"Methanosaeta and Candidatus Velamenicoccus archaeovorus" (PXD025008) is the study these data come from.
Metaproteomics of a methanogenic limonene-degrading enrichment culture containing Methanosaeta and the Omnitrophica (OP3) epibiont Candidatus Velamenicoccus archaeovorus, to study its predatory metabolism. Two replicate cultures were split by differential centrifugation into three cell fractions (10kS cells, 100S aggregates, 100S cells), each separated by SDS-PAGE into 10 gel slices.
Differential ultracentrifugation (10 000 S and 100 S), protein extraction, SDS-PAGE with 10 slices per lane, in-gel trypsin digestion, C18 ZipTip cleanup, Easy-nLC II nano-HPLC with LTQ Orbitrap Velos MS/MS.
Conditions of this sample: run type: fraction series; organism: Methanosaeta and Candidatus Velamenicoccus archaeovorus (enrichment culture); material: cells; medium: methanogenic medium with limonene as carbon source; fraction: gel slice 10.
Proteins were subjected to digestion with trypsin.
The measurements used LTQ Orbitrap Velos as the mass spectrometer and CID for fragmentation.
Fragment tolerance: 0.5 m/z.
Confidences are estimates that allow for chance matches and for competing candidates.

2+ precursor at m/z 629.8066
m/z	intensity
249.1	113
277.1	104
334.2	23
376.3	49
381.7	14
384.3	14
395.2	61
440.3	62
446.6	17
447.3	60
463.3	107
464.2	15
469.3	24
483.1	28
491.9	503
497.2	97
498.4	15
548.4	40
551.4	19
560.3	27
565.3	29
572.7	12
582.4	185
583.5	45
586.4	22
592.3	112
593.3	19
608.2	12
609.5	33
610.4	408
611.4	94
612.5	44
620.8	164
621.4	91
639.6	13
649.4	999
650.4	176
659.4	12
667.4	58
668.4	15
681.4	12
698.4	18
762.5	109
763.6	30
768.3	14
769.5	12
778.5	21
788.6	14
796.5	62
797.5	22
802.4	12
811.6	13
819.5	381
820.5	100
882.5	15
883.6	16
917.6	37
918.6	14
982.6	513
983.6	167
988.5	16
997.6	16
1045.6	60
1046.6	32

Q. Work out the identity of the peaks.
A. 249.1 a2+, 277.1 b2+, 376.3 y3+, 440.3 b3+, 463.3 y4+, 464.2 y4+ isotope, 469.3 a4+, 491.9 y9++, 497.2 b4+, 498.4 b4+ isotope, 548.4 y10++, 582.4 a5+, 592.3 y5+, 593.3 y5+ isotope, 610.4 b5+, 611.4 b5+ isotope, 620.8 prec-H2O++, 649.4 y6+, 650.4 y6+ isotope, 667.4 b6+, 668.4 b6+ isotope, 762.5 y7+, 763.6 y7+ isotope, 778.5 b7-H2O+, 796.5 b7+, 797.5 b7+ isotope, 819.5 y8+, 820.5 y8+ isotope, 982.6 y9+, 983.6 y9+ isotope, 997.6 b9+

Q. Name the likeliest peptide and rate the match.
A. YLYGIGESNSR
Assignment confidence: 99%

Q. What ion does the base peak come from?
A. The identity of the m/z 649.4 peak is y6+: the last 6 residues (GESNSR), charge 1+.

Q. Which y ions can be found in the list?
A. y3, y4, y5, y6, y7, y8, y9 and y10.